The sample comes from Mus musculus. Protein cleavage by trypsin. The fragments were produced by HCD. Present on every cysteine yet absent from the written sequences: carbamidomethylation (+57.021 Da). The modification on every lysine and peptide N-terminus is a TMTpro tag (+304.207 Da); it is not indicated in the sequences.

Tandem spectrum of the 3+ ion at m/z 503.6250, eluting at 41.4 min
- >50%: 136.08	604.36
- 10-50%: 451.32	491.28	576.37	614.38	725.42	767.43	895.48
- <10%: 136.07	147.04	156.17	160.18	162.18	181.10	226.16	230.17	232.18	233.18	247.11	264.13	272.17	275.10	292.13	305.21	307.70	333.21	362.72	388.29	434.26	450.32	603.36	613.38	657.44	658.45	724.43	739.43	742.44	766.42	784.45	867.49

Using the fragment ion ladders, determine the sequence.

The precursor sits at m/z 503.6250 with charge 3+, so the neutral mass is 1507.853 Da.

y ladder (C-terminus first), start = water + proton (19.018):
y1 451.32: +432.30 = K(+304.21)
y2 614.38: +163.06 = Y
y3 742.44: +128.06 = Q
Whole peptide (MH+) minus the last y ion: 766.42 = an unresolved gap

We read the b series from the N-terminus, starting from a proton (1.007):
b1 434.26: +433.25 = E with the terminal +304.21
b2 491.28: +57.02 = G
b3 604.36: +113.08 = L/I
b4 767.43: +163.07 = Y
b5 895.48: +128.05 = Q
MH+ minus water minus the last b ion: 595.37 = a gap (could be K(+304.21) + Y, in either order)

The peptide in the match is EGLYQYK, at 1507.853 Da by calculation. The mass differences alone cannot distinguish L from I.

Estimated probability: 0.99
Annotated peaks: 136.08 -> imm(Y); 604.36 -> b3; 614.38 -> y2; 451.32 -> y1; 767.43 -> b4; 491.28 -> b2; 725.42 -> y3-NH3; 576.37 -> a3; 895.48 -> b5; 292.13 -> internal-YQ; 742.44 -> y3; 739.43 -> a4; 434.26 -> b1; 305.21 -> intact tag; 307.70 -> y2++; 867.49 -> a5; 724.43 -> y3-H2O; 226.16 -> y1++; 264.13 -> internal-YQ-CO